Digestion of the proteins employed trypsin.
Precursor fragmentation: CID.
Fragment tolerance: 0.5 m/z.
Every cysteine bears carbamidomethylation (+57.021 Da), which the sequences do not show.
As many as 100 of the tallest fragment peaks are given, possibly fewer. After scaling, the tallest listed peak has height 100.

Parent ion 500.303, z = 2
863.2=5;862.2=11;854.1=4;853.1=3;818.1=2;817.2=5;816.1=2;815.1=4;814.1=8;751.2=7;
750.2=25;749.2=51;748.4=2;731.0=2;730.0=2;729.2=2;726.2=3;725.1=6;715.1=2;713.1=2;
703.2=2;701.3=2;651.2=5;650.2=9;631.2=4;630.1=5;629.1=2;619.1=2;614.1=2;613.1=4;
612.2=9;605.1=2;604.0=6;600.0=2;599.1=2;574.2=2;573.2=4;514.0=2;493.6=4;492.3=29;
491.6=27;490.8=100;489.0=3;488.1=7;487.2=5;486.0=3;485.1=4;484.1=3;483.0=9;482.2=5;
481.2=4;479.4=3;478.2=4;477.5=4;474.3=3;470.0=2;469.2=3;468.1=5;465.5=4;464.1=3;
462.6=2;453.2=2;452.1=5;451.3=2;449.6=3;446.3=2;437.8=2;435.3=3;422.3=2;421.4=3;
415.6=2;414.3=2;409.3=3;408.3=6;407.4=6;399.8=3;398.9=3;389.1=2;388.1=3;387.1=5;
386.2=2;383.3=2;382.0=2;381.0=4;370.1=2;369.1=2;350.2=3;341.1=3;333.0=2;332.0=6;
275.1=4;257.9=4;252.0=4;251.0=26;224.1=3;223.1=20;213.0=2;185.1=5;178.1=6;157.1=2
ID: HIVYVIQK (confidence 0.99)
Formula: C48H78N12O11 | Monoisotopic mass: 998.5913 Da | Backbone bonds with an ion: 6 of 7 | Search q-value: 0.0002 | Measured neutral mass: 998.591 Da
Annotated peaks: 223.1 is a2, 251.0 is b2, 275.1 is y2, 332.0 is b3-H2O, 487.2 is y4, 490.8 is p-H2O^2, 612.2 is b5, 613.1 is b5 isotope, 650.2 is y5, 749.2 is y6, 750.2 is y6 isotope, 862.2 is y7, 863.2 is y7 isotope